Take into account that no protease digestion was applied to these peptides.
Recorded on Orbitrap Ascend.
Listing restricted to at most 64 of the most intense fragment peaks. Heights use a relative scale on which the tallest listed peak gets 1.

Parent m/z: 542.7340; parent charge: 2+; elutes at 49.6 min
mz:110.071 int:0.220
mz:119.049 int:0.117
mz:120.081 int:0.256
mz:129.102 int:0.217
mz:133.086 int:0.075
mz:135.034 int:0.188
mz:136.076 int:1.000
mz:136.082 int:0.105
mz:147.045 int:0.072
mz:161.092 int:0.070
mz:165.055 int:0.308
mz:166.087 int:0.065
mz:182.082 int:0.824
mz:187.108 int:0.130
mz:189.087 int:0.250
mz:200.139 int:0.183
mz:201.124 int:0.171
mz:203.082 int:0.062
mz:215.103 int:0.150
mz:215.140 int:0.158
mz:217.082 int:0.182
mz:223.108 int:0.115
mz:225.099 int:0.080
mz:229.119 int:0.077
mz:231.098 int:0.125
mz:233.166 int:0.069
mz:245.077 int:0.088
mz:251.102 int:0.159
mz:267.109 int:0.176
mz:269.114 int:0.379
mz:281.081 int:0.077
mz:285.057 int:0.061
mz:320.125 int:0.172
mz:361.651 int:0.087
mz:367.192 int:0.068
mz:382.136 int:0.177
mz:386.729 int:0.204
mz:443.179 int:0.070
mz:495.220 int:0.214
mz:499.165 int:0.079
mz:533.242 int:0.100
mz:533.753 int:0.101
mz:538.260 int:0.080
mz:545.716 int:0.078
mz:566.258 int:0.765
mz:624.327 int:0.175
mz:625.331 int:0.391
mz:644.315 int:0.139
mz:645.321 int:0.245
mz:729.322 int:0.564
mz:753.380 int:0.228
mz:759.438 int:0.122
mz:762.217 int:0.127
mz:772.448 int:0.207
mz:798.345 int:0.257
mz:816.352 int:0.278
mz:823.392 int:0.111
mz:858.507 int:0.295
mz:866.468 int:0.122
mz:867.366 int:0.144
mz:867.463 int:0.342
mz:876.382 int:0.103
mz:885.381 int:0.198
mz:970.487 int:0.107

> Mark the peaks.
110.071 -> imm. H; 136.076 -> imm. Y; 182.082 -> y1; 201.124 -> internal-DL-28; 217.082 -> internal-ED-28; 229.119 -> internal-DL; 245.077 -> internal-ED; 251.102 -> y2-18; 267.109 -> b2; 269.114 -> y2; 382.136 -> b3; 495.220 -> b4; 538.260 -> a5; 566.258 -> b5; 729.322 -> b6; 798.345 -> b7-18; 816.352 -> b7; 885.381 -> b8-18

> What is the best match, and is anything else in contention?
* HEDLAYSSY (prob. 99%)

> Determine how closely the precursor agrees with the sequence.
Against the calculated m/z of 542.7327, the error is +2.3 ppm.

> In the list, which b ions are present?
b2, b3, b4, b5, b6 and b7.

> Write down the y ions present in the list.
y1 and y2.